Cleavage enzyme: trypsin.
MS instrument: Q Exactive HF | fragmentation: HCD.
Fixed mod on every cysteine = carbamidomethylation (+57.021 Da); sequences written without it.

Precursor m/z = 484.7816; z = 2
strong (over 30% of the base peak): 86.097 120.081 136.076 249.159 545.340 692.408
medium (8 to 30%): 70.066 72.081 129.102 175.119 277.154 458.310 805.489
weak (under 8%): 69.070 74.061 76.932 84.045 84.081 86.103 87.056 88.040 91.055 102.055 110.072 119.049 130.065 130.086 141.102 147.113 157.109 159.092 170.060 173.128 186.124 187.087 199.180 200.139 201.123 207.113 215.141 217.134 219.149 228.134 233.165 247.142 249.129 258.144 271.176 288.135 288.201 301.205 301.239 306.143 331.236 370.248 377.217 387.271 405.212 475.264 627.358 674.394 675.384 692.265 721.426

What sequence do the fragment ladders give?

The neutral mass of the precursor (m/z 484.7816, 2+) is 967.549 Da.

Reading the y ions from the C-terminus, with water plus a proton (19.018) as the start:
y1 175.119: +156.101 = R
y2 288.201: +113.082 = L/I
y3 387.271: +99.070 = V
y4 458.310: +71.039 = A
y5 545.340: +87.030 = S
y6 692.408: +147.068 = F
y7 805.489: +113.081 = L/I
Remaining mass between the last y ion and MH+: 163.07 = Y

The spectrum matches YLFSAVIR, whose calculated mass is 967.549 Da. Note that the steps do not separate L from I.

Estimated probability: 99%
Assigned peaks: immonium V (72.08) | immonium L/I (86.10) | immonium F (120.08) | immonium Y (136.08) | y_1-H2O (157.11) | y_1 (175.12) | a_2 (249.16) | internal SAV (258.14) | y_2-NH3 (271.18) | b_2 (277.15) | internal FSA-H2O (288.14) | y_2 (288.20) | internal FSA (306.14) | y_3-NH3 (370.25) | y_3 (387.27) | internal FSAV (405.21) | y_4 (458.31) | y_5 (545.34) | y_6-H2O (674.39) | y_6-NH3 (675.38) | y_6 (692.41) | y_7 (805.49)